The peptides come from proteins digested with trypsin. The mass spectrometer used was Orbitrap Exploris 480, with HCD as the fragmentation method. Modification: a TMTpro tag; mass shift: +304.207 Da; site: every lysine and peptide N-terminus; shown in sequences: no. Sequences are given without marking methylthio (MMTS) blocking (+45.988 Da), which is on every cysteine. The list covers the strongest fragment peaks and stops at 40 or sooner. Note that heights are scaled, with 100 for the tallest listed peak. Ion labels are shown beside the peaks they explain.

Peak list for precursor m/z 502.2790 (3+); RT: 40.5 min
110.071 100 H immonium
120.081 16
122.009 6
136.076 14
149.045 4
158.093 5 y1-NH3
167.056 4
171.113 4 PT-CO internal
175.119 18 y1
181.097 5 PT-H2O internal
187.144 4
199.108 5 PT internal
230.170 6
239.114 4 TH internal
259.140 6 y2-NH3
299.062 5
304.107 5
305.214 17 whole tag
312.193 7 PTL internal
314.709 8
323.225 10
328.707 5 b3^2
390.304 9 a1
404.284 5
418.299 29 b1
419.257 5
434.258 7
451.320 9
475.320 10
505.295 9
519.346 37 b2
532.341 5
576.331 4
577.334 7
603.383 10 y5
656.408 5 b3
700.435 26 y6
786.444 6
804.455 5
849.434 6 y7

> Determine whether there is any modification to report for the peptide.
None to report.

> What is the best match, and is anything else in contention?
ITHCPTLLTR (firm)

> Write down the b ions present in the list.
b1, b2 and b3.

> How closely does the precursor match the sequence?
The deviation from the calculated m/z of 502.2815 is -5.0 ppm.

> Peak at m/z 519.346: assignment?
The m/z 519.346 peak is b2, meaning the first 2 residues (IT), charge 1+.